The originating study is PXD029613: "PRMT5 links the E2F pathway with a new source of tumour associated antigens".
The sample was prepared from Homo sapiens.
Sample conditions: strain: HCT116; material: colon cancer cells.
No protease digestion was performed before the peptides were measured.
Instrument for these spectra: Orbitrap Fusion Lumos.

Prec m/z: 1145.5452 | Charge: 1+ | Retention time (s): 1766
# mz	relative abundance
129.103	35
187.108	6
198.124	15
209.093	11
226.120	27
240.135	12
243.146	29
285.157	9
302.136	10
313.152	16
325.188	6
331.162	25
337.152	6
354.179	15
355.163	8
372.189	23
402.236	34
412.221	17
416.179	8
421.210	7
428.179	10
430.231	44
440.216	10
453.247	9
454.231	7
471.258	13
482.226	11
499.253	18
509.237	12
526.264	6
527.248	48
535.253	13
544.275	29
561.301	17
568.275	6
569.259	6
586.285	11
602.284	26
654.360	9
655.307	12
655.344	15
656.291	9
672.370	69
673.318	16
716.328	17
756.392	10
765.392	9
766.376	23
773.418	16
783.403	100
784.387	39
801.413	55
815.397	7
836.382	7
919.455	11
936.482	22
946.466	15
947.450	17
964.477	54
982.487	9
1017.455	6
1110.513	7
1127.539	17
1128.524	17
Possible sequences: {"KSDVNKEYY": "99%"}
Modified residues: none
Monoisotopic mass: 1144.5401 Da
Precursor mass error: -1.9 ppm
Share of listed intensity explained: 68%
Bond coverage: 7 of 8
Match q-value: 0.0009
Ions assigned: 243.146 is internal NK; 302.136 is internal SDV; 331.162 is b3; 354.179 is internal NKE-18; 372.189 is internal NKE; 402.236 is a4; 412.221 is b4-18; 416.179 is internal SDVN; 421.210 is internal KEY; 430.231 is b4; 471.258 is internal VNKE; 526.264 is b5-18; 527.248 is b5-17; 535.253 is internal NKEY; 544.275 is b5; 602.284 is y4; 654.360 is b6-18; 655.344 is b6-17; 672.370 is b6; 716.328 is y5; 773.418 is a7; 783.403 is b7-18; 784.387 is b7-17; 801.413 is b7; 815.397 is y6; 936.482 is a8; 946.466 is b8-18; 947.450 is b8-17; 964.477 is b8; 1017.455 is y8; 1127.539 is precursor-18; 1128.524 is precursor-17